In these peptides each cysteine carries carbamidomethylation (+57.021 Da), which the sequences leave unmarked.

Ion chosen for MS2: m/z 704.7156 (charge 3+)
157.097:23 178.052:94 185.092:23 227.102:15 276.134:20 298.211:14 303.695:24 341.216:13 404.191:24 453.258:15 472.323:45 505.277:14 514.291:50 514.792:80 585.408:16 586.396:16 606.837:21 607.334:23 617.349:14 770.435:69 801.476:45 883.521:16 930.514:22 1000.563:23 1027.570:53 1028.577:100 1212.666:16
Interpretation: FQQVLVGEPSPEDTIAILR
Reliability: very likely
PTMs: none | Molecular formula: C95H154N24O30 | Bonds covered: 7 of 18 | Protein match: Chaperone protein ClpB (clpB, A0A9R0P8C6) | Position in protein: 336-354 | Protein's organism: Amycolatopsis mediterranei | Neutral mass: 2111.125 Da | Order not shown by the fragments: F1-Q2, V4-S10, D13-T14, A16-R19
Labelled peaks:
- y4, 472.323
- y5, 585.408
- y7, 801.476
- y8, 930.514
- y9, 1027.570
- y9^2+, 514.291
- b2, 276.134
- b3, 404.191
- int(IAI), 298.211
- int(QVL), 341.216

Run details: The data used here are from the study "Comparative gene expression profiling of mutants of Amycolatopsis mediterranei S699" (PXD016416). Organism: Amycolatopsis mediterranei S699. Recorded for this sample: material: cells. Proteolysis was carried out with trypsin. Instrument | Q Exactive.